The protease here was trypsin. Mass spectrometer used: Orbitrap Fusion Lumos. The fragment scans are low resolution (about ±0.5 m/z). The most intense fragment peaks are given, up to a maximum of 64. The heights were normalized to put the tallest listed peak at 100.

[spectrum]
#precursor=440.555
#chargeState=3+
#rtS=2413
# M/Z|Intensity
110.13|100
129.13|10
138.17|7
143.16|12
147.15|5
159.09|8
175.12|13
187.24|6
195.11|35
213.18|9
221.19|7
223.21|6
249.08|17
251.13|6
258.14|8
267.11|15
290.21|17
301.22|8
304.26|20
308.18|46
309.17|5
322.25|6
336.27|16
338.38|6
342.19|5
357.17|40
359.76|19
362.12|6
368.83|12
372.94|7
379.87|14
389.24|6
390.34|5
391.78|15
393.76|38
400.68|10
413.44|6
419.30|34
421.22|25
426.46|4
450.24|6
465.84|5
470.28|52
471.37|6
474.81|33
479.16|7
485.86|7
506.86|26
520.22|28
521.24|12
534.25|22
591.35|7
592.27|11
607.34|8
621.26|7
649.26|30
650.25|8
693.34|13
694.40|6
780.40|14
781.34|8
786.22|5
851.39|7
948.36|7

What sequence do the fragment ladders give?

Precursor m/z = 440.555, charge = 3+, neutral mass = 1318.643 Da.

From the C-terminus, the y series, with water plus one proton (19.018) as its origin:
y1 175.12: +156.10 = R
y2 322.25: +147.13 = tentatively F, or M(+15.99)
y3 421.22: +98.97 = V
y4 534.25: +113.03 = L/I
From the final y ion to the full peptide (MH+): 785.40 = residues left unassigned

Stepping through the b ions from the N-terminus, beginning from a proton (1.007):
b2 195.11: +194.10 = a gap that may be G + H, or P + P (this step gives no order)
b3 308.18: +113.07 = L/I
b5 520.22: +212.04 = a gap that may be D + P, or L/I + V (this step gives no order)
b6 649.26: +129.04 = E
b7 786.22: +136.96 = H

So far the sequence reads (194.10 Da)L(212.04 Da)EHLV(147.13 Da)R, with masses in place of the unread parts. Any L could be I.

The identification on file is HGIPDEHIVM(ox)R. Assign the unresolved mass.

Gap 194.10 -> HG (194.080)
Gap 212.04 -> PD (212.080)
Gap 147.13 -> M(ox) (147.035)
Peptide mass: 1318.645 Da (calculated).

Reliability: 99%
Identified fragments: {"110.13": "immonium H", "175.12": "y1", "195.11": "b2", "290.21": "b3-H2O", "308.18": "b3", "322.25": "y2", "336.27": "y5(2+)", "391.78": "y6-H2O(2+)", "393.76": "b7(2+)", "400.68": "y6(2+)", "421.22": "y3", "450.24": "b8(2+)", "506.86": "y8(2+)", "520.22": "b5", "521.24": "b5 13C", "534.25": "y4", "592.27": "y10(2+)", "649.26": "b6", "650.25": "b6 13C", "786.22": "b7"}